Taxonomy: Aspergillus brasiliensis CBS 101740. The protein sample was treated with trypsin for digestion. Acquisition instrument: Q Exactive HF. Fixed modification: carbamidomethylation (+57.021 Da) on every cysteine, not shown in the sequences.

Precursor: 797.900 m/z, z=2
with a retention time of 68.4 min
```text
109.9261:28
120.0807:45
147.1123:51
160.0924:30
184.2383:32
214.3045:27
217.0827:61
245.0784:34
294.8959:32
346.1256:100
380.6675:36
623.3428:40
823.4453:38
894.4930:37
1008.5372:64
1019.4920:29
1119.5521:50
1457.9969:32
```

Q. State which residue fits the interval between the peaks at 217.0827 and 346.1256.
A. The match is glutamate (E): gap 129.0429, residue mass 129.0426.

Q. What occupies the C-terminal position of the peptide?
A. Lysine (K).

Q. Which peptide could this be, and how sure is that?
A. TDELQNASLTLFDK (prob. 0.99)

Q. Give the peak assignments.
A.
- 120.0807: immonium F
- 147.1123: y1
- 217.0827: b2
- 245.0784: int DE
- 346.1256: b3
- 623.3428: y5
- 823.4453: y7
- 894.4930: y8
- 1008.5372: y9
- 1119.5521: y10-17

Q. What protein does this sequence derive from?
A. Iron-sulfur cluster biogenesis chaperone, mitochondrial (ASPBRDRAFT_43214, A0A1L9UJH7), residues 632 to 645.